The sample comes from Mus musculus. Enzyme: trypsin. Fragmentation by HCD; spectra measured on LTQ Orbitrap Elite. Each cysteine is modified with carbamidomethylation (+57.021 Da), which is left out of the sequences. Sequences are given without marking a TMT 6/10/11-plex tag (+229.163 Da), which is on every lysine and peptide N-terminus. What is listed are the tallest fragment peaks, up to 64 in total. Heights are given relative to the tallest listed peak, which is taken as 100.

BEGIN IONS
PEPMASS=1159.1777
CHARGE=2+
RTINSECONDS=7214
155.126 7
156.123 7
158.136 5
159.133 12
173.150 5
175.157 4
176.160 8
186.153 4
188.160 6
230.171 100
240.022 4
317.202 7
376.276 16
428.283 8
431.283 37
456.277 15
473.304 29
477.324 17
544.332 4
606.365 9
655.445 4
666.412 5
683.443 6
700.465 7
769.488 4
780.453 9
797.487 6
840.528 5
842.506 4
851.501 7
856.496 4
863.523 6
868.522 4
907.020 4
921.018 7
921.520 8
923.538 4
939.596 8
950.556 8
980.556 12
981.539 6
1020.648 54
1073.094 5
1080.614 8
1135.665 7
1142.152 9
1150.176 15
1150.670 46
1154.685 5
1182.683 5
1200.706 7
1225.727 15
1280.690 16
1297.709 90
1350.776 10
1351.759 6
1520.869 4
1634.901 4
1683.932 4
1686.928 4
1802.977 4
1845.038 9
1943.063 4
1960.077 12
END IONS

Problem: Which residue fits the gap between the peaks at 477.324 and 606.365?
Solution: Measured gap 129.041 versus residue mass 129.043: a match to glutamate (E).

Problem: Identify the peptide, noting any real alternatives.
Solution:
  SRPLNAVSQDGKETK | 0.99

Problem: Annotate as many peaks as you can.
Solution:
230.171: cleaved tag
317.202: b1
376.276: y1
456.277: b2-NH3
473.304: b2
477.324: y2
544.332: internal GKE
606.365: y3
655.445: a4
666.412: b4-NH3
683.443: b4
769.488: a5
780.453: b5-NH3
797.487: b5
840.528: a6
851.501: b6-NH3
856.496: b12++
868.522: b6
921.018: b13++
921.520: b13++ 13C
950.556: b7-NH3
1020.648: y5
1135.665: y6
1150.176: precursor-H2O++
1150.670: precursor-NH3++
1154.685: a9
1182.683: b9
1280.690: b10-NH3
1297.709: b10
1350.776: y8
1520.869: y10
1634.901: y11
1845.038: y13